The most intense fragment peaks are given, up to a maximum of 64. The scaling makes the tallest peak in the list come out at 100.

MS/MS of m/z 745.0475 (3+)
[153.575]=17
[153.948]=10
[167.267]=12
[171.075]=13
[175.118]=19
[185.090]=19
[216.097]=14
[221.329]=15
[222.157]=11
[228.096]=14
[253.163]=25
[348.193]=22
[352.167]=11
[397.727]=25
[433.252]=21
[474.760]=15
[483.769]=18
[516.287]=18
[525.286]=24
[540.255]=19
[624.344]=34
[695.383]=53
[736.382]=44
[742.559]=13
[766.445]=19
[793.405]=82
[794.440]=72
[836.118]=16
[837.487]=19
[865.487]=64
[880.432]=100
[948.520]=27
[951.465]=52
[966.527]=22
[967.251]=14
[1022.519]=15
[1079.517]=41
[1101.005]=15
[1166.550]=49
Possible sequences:
#1 LRPAADAVATTSGAASGPVSFMR (confidence 0.99)
Modifications: none
Molecular formula: C95H157N29O31S
Intensity explained: 80%
Backbone bonds with an ion: 14 of 22
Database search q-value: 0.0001
Protein match: Vitamin B12-dependent ribonucleotide reductase (nrdZ, A0A0K2GB93)
Species: Nitrospira moscoviensis
Neutral mass: 2232.121 Da
Interpreted peaks:
175.118  y1
216.097  internal-SGA
253.163  b2-NH3
348.193  b7^2
397.727  b8^2
433.252  b9^2
474.760  b10-H2O^2
483.769  b10^2
525.286  b11-H2O^2
540.255  y4
624.344  b6
695.383  b7
736.382  y6
793.405  y7
794.440  b8
837.487  a9
865.487  b9
880.432  y8
948.520  b10-H2O
951.465  y9
966.527  b10
1022.519  y10
1079.517  y11
1166.550  y12

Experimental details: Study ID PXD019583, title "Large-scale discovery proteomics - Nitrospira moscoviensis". The sample derives from Nitrospira moscoviensis. Sample details: run type: fraction series; strain: M-1; genome: NZ_CP011801.1; material: cells; medium: NOB mineral salts medium with nitrite; setting: membrane bioreactor, steady state; extract: soluble protein fraction, high pH reversed-phase fractionated; fraction: high pH fraction 7. The sample was digested using trypsin. The data come from Q Exactive.